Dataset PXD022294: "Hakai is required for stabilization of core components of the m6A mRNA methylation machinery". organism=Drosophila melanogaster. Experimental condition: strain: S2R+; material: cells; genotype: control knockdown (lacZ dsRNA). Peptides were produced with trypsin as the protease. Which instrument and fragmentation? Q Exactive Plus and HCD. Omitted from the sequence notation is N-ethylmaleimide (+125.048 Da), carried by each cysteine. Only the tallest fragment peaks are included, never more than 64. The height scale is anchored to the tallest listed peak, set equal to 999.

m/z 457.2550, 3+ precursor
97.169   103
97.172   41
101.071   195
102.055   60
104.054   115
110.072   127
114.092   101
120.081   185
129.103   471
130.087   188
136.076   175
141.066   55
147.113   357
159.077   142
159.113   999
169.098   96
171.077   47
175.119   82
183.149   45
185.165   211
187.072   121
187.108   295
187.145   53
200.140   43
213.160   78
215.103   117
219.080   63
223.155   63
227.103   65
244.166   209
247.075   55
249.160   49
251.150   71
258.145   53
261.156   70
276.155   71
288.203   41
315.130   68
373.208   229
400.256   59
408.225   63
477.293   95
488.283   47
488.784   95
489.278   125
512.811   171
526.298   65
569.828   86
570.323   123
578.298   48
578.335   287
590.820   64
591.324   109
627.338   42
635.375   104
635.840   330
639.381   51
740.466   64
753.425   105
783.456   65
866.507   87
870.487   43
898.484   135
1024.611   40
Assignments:
* 102.055 = Imm-E
* 104.054 = Imm-M
* 129.103 = y1-H2O
* 130.087 = y1-NH3
* 147.113 = y1
* 187.108 = y3(2+)
* 215.103 = b2
* 258.145 = y2-H2O
* 276.155 = y2
* 373.208 = y3
* 477.293 = y8(2+)
* 512.811 = y9(2+)
* 578.335 = y10(2+)
* 627.338 = y11-NH3(2+)
* 635.840 = y11(2+)
* 1024.611 = y9
Candidate sequences:
- VDMATLRPIPEK, probability 0.99
PTMs: none | Chemical formula: C60H104N16O18S | Monoisotopic mass: 1368.7435 Da | Precursor error: -0.3 ppm | Intensity explained: 36% | From protein: IP17876p (CG8709, A2RVH5) | Measured neutral mass: 1368.743 Da | Stretches of unproven order: T5-I9